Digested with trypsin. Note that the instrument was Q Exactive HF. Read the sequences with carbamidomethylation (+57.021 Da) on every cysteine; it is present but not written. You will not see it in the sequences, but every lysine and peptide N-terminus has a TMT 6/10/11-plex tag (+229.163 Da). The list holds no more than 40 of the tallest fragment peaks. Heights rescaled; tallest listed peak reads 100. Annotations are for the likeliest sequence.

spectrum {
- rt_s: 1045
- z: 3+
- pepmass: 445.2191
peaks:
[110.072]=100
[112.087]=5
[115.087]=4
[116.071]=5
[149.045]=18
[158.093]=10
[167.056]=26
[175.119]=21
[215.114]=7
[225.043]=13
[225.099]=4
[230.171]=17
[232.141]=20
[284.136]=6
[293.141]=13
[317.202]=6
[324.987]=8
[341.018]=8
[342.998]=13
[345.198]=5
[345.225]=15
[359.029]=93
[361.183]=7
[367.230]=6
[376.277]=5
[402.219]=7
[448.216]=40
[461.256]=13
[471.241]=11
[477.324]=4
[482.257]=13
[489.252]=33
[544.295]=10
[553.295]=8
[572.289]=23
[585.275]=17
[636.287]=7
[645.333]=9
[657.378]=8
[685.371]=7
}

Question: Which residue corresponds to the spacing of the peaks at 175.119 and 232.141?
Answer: That is a gap of 57.022, so it matches glycine (G) (residue mass 57.021).

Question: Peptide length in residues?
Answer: 10 residues.

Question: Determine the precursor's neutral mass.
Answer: 1332.635 Da [(m/z − 1.00728) × 3].

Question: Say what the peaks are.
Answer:
mz,ion
110.07,H immonium
112.09,R-17 immonium
158.09,y1-17
175.12,y1
215.11,y2-17
225.10,internal-HS
230.17,tag ion
232.14,y2
284.14,y5-18(2+)
293.14,y5(2+)
317.20,a1
345.20,b1
361.18,y3
402.22,b2
448.22,y4
461.26,a3
471.24,b3-18
489.25,b3
572.29,b4-64
585.28,y5
636.29,b4
685.37,b5-64

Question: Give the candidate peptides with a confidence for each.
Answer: DGSM(+15.99)LHSEGR, firm

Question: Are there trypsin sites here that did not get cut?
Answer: None present.

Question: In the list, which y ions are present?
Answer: y1, y2, y3, y4 and y5.

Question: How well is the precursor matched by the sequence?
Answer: The theoretical value, m/z 445.2171, yields a relative error of +4.5 ppm.